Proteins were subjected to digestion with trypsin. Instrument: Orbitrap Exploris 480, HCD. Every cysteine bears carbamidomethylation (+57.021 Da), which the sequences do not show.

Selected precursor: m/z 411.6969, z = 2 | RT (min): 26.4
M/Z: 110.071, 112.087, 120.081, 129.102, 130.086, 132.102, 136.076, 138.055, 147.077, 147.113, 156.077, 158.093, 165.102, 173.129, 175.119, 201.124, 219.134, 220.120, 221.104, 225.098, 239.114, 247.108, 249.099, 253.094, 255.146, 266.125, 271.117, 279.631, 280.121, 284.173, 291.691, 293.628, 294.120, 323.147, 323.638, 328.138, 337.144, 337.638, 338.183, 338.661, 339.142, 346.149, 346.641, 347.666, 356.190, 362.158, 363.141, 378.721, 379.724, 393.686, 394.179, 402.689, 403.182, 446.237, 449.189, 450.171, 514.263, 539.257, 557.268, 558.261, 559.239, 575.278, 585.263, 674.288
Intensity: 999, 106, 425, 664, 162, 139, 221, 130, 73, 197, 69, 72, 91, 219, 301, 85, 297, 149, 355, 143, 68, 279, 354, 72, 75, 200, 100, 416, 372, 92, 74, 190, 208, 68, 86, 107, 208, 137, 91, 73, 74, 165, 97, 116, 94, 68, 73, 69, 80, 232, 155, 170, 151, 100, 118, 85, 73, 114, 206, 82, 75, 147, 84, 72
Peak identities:
ion	m/z
y1 +I	132.102
y2 +S	219.134
y3 +H	356.190
y5 +NS	557.268
y6++ +H	347.666
b2 +QH	266.125
b6++	346.149
y2-H2O	201.124
y3-H2O	338.183
y5-H2O	539.257
y6-H2O++	338.661
b2-NH3	249.099
b3-H2O	362.158
b3-NH3	363.141
b4-H2O	449.189
b4-NH3	450.171
b4-H2O++	225.098
b5-H2O++	293.628
b5-NH3++	294.120
b6-H2O++	337.144
b6-NH3++	337.638
precursor-H2O++	402.689
precursor-NH3++	403.182
internal HNS	339.142
imm(H)	110.071
Interpretation: QHNSHSI (confidence 98%)
Modifications: none
Calculated mass: 821.3780 Da
Mass error: +1.5 ppm
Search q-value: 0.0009
Order not shown by the fragments: N3-S4